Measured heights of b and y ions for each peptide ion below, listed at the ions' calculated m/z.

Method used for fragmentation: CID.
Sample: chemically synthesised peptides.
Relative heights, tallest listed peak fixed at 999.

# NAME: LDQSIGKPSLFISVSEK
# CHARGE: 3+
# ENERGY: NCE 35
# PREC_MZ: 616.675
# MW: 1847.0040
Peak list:
182.097,1 "y3^2" / 229.118,80 "b2" / 231.632,1 "y4^2" / 275.148,3 "y5^2" / 276.155,13 "y2" / 331.690,58 "y6^2" / 357.177,111 "b3" / 363.187,85 "y3" /
405.224,176 "y7^2" / 420.235,3 "b8^2" / 444.209,90 "b4" / 462.256,159 "y4" / 505.282,4 "y9^2" / 520.293,61 "b10^2" / 549.288,575 "y5" / 553.808,155 "y10^2" /
557.293,352 "b5" / 593.827,61 "b11^2" / 646.366,888 "y12^2" / 650.369,81 "b12^2" / 662.372,475 "y6" / 693.885,81 "b13^2" / 702.909,490 "y13^2" / 742.409,95 "b7" /
743.419,112 "b14^2" / 746.424,999 "y14^2" / 786.935,23 "b15^2" / 809.440,347 "y7" / 810.454,738 "y15^2" / 839.462,4 "b8" / 851.457,21 "b16^2" / 867.967,264 "y16^2" /
922.524,27 "y8" / 926.494,28 "b9" / 1009.556,18 "y9" / 1039.578,102 "b10" / 1106.609,103 "y10" / 1186.647,48 "b11" / 1291.726,1 "y12" / 1299.731,1 "b12" /
1386.763,1 "b13" / 1572.863,1 "b15"

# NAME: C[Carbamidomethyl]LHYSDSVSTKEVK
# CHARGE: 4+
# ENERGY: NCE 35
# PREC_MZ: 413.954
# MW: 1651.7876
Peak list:
147.113,144 "y1" / 168.444,4 "y4^3" / 188.116,11 "y3^2" / 202.127,6 "y5^3" / 206.094,81 "b3^2" / 231.138,16 "y6^3" / 246.181,999 "y2" / 252.163,39 "y4^2" /
264.160,23 "y7^3" / 274.122,77 "b2" / 287.626,65 "b4^2" / 293.171,44 "y8^3" / 302.687,103 "y5^2" / 331.142,242 "b5^2" / 331.513,242 "y9^3" / 346.203,460 "y6^2" /
360.524,61 "y10^3" / 375.224,108 "y3" / 388.655,262 "b6^2" / 395.737,319 "y7^2" / 432.171,169 "b7^2" / 439.253,656 "y8^2" / 460.565,447 "y12^3" / 469.878,608 "b12^3" /
481.705,87 "b8^2" / 496.767,645 "y9^2" / 498.260,506 "y13^3" / 503.319,219 "y4" / 525.221,102 "b9^2" / 540.283,704 "y10^2" / 574.244,59 "b4" / 604.366,93 "y5" /
621.814,135 "y11^2" / 639.793,36 "b11^2" / 661.276,35 "b5" / 690.344,16 "y12^2" / 691.398,236 "y6" / 704.314,161 "b12^2" / 746.886,3 "y13^2" / 776.303,43 "b6" /
790.467,28 "y7" / 863.335,144 "b7" / 877.499,14 "y8" / 962.404,22 "b8" / 992.526,2 "y9" / 1049.436,6 "b9" / 1079.558,3 "y10" / 1150.483,3 "b10" /
1278.578,1 "b11"

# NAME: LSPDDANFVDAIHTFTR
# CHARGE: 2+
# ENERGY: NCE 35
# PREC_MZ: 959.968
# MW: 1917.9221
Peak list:
276.167,5 "y2" / 298.176,1 "b3" / 413.203,4 "b4" / 423.235,33 "y3" / 480.749,3 "y8^2" / 524.283,104 "y4" / 528.230,12 "b5" / 530.283,6 "y9^2" /
599.267,10 "b6" / 603.817,4 "y10^2" / 661.342,309 "y5" / 696.357,62 "y12^2" / 698.331,2 "b13^2" / 713.310,19 "b7" / 753.870,119 "y13^2" / 774.426,91 "y6" /
811.384,24 "y14^2" / 822.389,2 "b15^2" / 845.463,262 "y7" / 859.910,999 "y15^2" / 860.378,999 "b8" / 903.426,78 "y16^2" / 960.490,8 "y8" / 1059.558,212 "y9" /
1074.474,57 "b10" / 1145.511,25 "b11" / 1206.627,125 "y10" / 1258.595,54 "b12" / 1320.670,104 "y11" / 1391.707,73 "y12" / 1395.654,73 "b13" / 1496.702,29 "b14" /
1506.734,13 "y13" / 1621.760,7 "y14" / 1643.770,14 "b15" / 1718.813,13 "y15" / 1744.818,9 "b16" / 1805.845,1 "y16"

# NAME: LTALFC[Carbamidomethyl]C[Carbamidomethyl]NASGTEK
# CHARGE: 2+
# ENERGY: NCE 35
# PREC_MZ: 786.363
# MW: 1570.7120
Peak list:
276.155,22 "y2" / 286.176,55 "b3" / 353.672,10 "y7^2" / 377.203,40 "y3" / 399.260,108 "b4" / 433.687,53 "y8^2" / 434.225,127 "y4" / 513.703,60 "y9^2" /
521.257,259 "y5" / 546.329,158 "b5" / 587.237,168 "y10^2" / 592.294,85 "y6" / 643.779,238 "y11^2" / 679.297,414 "y12^2" / 706.337,226 "y7" / 706.359,226 "b6" /
729.821,111 "y13^2" / 866.367,356 "y8" / 866.390,356 "b7" / 980.433,46 "b8" / 1026.398,999 "y9" / 1051.470,78 "b9" / 1138.502,59 "b10" / 1173.466,973 "y10" /
1195.523,25 "b11" / 1286.550,166 "y11" / 1296.571,49 "b12" / 1357.588,84 "y12" / 1425.614,81 "b13" / 1458.635,1 "y13"

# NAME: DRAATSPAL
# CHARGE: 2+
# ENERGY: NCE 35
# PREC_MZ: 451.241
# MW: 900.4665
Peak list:
132.102,76 "y1" / 203.139,14 "y2" / 258.132,1 "b5^2" / 272.135,34 "b2" / 300.192,827 "y3" / 343.172,13 "b3" / 350.175,188 "b7^2" / 385.693,754 "b8^2" /
387.224,293 "y4" / 393.727,12 "y8^2" / 414.210,103 "b4" / 488.271,68 "y5" / 515.257,305 "b5" / 559.309,14 "y6" / 602.289,999 "b6" / 630.346,46 "y7" /
699.342,7 "b7" / 770.379,816 "b8" / 786.447,1 "y8"

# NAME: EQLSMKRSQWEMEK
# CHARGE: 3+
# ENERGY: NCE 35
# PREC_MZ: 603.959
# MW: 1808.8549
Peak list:
204.102,4 "y3^2" / 258.108,79 "b2" / 268.623,2 "y4^2" / 276.155,23 "y2" / 359.184,5 "b6^2" / 361.663,14 "y5^2" / 371.193,23 "b3" / 407.196,131 "y3" /
425.692,9 "y6^2" / 437.234,16 "b7^2" / 458.225,22 "b4" / 469.208,72 "y7^2" / 480.750,90 "b8^2" / 536.238,55 "y4" / 544.779,17 "b9^2" / 547.258,119 "y8^2" /
589.265,19 "b5" / 611.306,165 "y9^2" / 637.819,9 "b10^2" / 676.826,284 "y10^2" / 702.340,75 "b11^2" / 717.360,8 "b6" / 720.342,907 "y11^2" / 722.318,59 "y5" /
767.861,47 "b12^2" / 776.884,999 "y12^2" / 832.382,424 "b13^2" / 840.913,59 "y13^2" / 850.376,15 "y6" / 873.461,3 "b7" / 937.408,36 "y7" / 960.493,4 "b8" /
1088.552,1 "b9" / 1093.510,5 "y8" / 1221.604,1 "y9" / 1352.645,1 "y10"

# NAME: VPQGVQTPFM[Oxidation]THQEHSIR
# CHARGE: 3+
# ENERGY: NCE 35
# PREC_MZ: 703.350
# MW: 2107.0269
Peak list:
197.128,3 "b2" / 288.203,20 "y2" / 321.172,2 "y5^2" / 325.187,41 "b3" / 375.235,89 "y3" / 382.208,103 "b4" / 385.201,18 "y6^2" / 481.277,167 "b5" /
504.254,54 "y8^2" / 512.294,126 "y4" / 577.772,25 "y9^2" / 609.336,110 "b6" / 641.337,168 "y5" / 651.306,76 "y10^2" / 710.383,20 "b7" / 734.356,47 "b13^2" /
750.357,405 "y12^2" / 769.395,115 "y6" / 798.877,55 "b14^2" / 807.436,39 "b8" / 814.386,369 "y13^2" / 863.920,213 "y14^2" / 867.407,35 "b15^2" / 892.431,999 "y15^2" /
906.454,69 "y7" / 910.923,14 "b16^2" / 954.504,42 "b9" / 956.460,316 "y16^2" / 967.465,67 "b17^2" / 1007.502,61 "y8" / 1101.540,19 "b10" / 1154.537,8 "y9" /
1202.587,11 "b11" / 1301.606,3 "y10" / 1339.646,3 "b12" / 1398.658,18 "y11"

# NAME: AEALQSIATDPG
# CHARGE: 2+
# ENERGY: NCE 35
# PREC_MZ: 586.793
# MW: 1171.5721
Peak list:
173.092,82 "y2" / 201.087,13 "b2" / 272.124,24 "b3" / 288.119,112 "y3" / 385.208,43 "b4" / 389.167,49 "y4" / 460.204,999 "y5" / 513.267,254 "b5" /
573.288,74 "y6" / 600.299,42 "b6" / 660.320,253 "y7" / 713.383,954 "b7" / 784.420,108 "b8" / 788.378,51 "y8" / 885.468,142 "b9" / 901.463,14 "y9" /
972.500,9 "y10" / 1000.495,215 "b10"

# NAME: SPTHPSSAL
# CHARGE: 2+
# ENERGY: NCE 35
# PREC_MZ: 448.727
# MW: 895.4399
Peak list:
132.102,120 "y1" / 185.092,77 "b2" / 203.139,110 "y2" / 212.103,1 "b4^2" / 260.629,2 "b5^2" / 286.140,8 "b3" / 290.171,30 "y3" / 304.145,5 "b6^2" /
347.661,17 "b7^2" / 356.685,16 "y7^2" / 377.203,14 "y4" / 383.180,764 "b8^2" / 405.211,182 "y8^2" / 423.199,327 "b4" / 474.256,419 "y5" / 520.251,18 "b5" /
607.283,89 "b6" / 611.315,38 "y6" / 694.315,212 "b7" / 712.362,161 "y7" / 765.353,999 "b8" / 809.415,12 "y8"

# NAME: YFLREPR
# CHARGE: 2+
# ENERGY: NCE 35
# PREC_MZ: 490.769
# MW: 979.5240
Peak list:
175.119,79 "y1" / 272.172,805 "y2" / 279.161,1 "y4^2" / 290.666,1 "b4^2" / 311.139,18 "b2" / 335.703,7 "y5^2" / 355.187,2 "b5^2" / 401.214,11 "y3" /
409.238,8 "y6^2" / 424.223,3 "b3" / 557.315,3 "y4" / 580.324,39 "b4" / 670.399,5 "y5" / 709.367,999 "b5" / 806.420,11 "b6" / 817.468,1 "y6"

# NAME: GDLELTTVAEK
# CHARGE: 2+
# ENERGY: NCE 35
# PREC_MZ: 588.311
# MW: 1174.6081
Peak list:
173.056,5 "b2" / 274.158,1 "y5^2" / 276.155,71 "y2" / 286.140,128 "b3" / 347.193,295 "y3" / 381.224,1 "y7^2" / 415.182,299 "b4" / 445.745,3 "y8^2" /
446.261,177 "y4" / 502.287,424 "y9^2" / 528.266,559 "b5" / 547.309,396 "y5" / 559.801,24 "y10^2" / 629.314,249 "b6" / 648.356,999 "y6" / 730.362,81 "b7" /
761.440,860 "y7" / 829.430,136 "b8" / 890.483,380 "y8" / 900.467,69 "b9" / 1003.567,35 "y9" / 1029.510,107 "b10"